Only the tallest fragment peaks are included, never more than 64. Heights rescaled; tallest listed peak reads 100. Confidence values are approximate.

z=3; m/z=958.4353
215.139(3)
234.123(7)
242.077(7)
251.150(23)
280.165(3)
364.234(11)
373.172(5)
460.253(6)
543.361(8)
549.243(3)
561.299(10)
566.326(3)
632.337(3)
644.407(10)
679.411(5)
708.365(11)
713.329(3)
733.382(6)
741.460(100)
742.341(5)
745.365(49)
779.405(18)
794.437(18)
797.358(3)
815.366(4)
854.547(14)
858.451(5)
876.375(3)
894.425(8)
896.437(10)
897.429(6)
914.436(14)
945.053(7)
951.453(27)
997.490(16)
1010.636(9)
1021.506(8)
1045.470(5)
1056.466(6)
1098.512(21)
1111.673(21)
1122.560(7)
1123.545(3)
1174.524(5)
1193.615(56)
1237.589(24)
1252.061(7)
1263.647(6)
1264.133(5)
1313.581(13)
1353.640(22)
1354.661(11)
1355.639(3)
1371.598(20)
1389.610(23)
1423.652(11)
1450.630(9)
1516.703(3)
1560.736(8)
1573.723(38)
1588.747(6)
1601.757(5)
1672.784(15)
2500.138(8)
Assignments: 242.077 -> b2-H2O | 373.172 -> b3 | 745.365 -> y6 | 858.451 -> y7 | 876.375 -> b15 2+ | 1021.506 -> y8 | 1056.466 -> b10 | 1122.560 -> y9 | 1237.589 -> y10 | 1313.581 -> b12 | 1423.652 -> y11 | 1450.630 -> b13 | 1560.736 -> y12
Top hit: [Carbamyl]-TDISSGHSIDWAHWDTYIPELAC[Carbamidomethyl]R (toss-up, 40%)
Measured neutral mass: 2872.284 Da

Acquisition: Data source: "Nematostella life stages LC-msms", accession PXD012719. Organism(s): Nematostella vectensis. Digestion was done with trypsin. What were the spectra measured on? Q Exactive. Where isotope peaks gave a fragment's charge, it was converted to its singly charged m/z.